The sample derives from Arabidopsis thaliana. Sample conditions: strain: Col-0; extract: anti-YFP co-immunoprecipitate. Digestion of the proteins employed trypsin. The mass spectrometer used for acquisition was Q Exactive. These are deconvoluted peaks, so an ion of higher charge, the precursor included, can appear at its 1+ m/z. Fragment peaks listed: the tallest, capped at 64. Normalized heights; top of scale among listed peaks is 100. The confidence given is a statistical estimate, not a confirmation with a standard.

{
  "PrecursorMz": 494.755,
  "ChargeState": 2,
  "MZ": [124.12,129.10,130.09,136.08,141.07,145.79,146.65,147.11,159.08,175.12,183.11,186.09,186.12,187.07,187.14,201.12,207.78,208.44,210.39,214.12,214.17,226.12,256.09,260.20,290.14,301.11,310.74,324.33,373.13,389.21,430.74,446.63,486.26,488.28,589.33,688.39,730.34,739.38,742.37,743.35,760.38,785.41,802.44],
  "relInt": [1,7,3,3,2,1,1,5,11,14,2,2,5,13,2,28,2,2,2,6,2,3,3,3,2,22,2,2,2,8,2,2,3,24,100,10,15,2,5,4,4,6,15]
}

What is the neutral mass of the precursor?
987.495 Da, found by subtracting 1.00728 from the m/z and multiplying the difference by 2.

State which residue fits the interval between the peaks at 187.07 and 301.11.
The interval measures 114.04 and matches asparagine (N), residue mass 114.04.

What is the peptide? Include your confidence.
1. DANVTVVDR: 0.99

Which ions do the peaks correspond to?
175.12 → y1 +R
290.14 → y2 +D
389.21 → y3 +V
488.28 → y4 +V
589.33 → y5 +T
688.39 → y6 +V
802.44 → y7 +N
187.07 → b2 +DA
301.11 → b3 +N
785.41 → y7-NH3
159.08 → a2
183.11 → internal VT-H2O
186.09 → internal AN
186.12 → internal NV-CO
201.12 → internal VT
214.12 → internal NV

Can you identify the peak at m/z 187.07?
The signal at m/z 187.07 is annotated b2: the first 2 residues (DA), charge 1+.

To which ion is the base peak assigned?
The signal at m/z 589.33 is annotated y5: the last 5 residues (TVVDR), charge 1+.

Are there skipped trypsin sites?
It has none.